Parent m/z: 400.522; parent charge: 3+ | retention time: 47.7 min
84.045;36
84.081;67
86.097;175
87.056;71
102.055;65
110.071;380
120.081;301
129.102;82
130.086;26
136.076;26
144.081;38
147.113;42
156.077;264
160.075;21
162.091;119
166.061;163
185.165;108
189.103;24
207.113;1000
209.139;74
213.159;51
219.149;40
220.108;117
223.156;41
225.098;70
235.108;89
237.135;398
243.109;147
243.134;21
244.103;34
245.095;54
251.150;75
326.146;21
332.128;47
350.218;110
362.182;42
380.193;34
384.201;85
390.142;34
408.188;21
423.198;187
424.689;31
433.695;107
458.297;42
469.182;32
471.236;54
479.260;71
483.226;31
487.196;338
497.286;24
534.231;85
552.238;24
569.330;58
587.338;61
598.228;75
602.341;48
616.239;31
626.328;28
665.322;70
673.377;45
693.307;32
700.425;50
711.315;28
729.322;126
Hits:
  SFVHLEPM(ox)SH, 0.98
Modifications: oxidation on M8
Formula: C53H78N14O16S
Bonds covered: 8 of 9
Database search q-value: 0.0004
Precursor neutral mass: 1198.544 Da
Cleavage: one end was not made by the enzyme
Peak assignments: 207.113: a2 | 237.135: int VH | 110.071: H immonium | 487.196: y4 | 120.081: F immonium | 156.077: y1 | 423.198: y4-CH4SO | 86.097: L/I immonium | 243.109: y2 | 729.322: y6 | 350.218: int VHL | 433.695: y7(2+) | 235.108: b2 | 384.201: int FVH | 598.228: y5-H2O | 251.150: int HL | 209.139: int VH-CO | 479.260: int VHLE | 665.322: y6-CH4SO | 225.098: y2-H2O | 102.055: E immonium | 471.236: b4 | 245.095: int PM(ox) | 332.128: int PM(ox)S | 362.182: int HLE-H2O | 223.156: int HL-CO | 84.045: E-H2O immonium | 390.142: y3 | 380.193: int HLE | 244.103: y4(2+) | 469.182: y4-H2O | 424.689: y7-H2O(2+) | 616.239: y5 | 483.226: y8(2+) | 711.315: y6-H2O | 552.238: y5-CH4SO | 497.286: int FVHL | 243.134: int LE | 326.146: y3-CH4SO

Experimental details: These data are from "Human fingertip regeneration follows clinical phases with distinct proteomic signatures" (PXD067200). Species sampled: Homo sapiens. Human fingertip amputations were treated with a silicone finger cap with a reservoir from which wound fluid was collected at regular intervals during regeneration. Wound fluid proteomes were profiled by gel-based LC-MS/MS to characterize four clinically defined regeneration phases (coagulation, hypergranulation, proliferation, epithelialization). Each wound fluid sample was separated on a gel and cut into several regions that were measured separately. Recorded for this sample: material: wound fluid; clinical group: fingertip amputation wound; treatment: silicone finger cap. The peptides result from digestion with trypsin. Spectra from Q Exactive HF.